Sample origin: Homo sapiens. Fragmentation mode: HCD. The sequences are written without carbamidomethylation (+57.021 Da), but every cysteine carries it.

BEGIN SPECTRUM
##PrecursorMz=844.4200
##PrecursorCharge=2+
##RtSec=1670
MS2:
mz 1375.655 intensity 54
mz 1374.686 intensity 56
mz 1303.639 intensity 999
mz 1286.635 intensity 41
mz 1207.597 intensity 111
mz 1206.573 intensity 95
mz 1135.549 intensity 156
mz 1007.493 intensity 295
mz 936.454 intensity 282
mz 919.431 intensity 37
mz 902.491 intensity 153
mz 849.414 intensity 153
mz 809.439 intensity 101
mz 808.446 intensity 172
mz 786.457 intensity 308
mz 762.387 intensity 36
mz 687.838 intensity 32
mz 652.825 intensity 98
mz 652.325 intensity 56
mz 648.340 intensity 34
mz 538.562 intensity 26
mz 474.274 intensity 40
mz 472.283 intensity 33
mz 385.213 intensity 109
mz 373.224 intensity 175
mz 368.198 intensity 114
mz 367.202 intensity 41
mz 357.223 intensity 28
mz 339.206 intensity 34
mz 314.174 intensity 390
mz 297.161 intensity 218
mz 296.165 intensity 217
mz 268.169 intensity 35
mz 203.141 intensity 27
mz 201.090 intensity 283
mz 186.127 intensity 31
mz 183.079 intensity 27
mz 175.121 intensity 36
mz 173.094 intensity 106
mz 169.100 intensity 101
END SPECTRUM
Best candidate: Q(+0.98)ALAPAQASSNSSTPTR
Confidence: 99%
Formula: C68H114N22O28
Error: +4.8 ppm
Cleavages seen: 13 of 16
Protein's organism: Homo sapiens
Neutral mass: 1686.825 Da
Stretches of unproven order: Q1-A2, P15-T16
Explained peaks:
1303.639 → y13
314.174 → b3
1007.493 → y10
201.090 → b2
936.454 → y9
297.161 → int PAQ
296.165 → b3-H2O
373.224 → y3
1135.549 → y11
849.414 → y8
368.198 → int APAQ
385.213 → b4
173.094 → a2
169.100 → int AP
1206.573 → y12
652.325 → y13(2+)
1374.686 → y14
367.202 → b4-H2O
474.274 → y4
919.431 → y9-NH3
762.387 → y7
175.121 → y1
648.340 → y6
687.838 → y14(2+)
183.079 → b2-H2O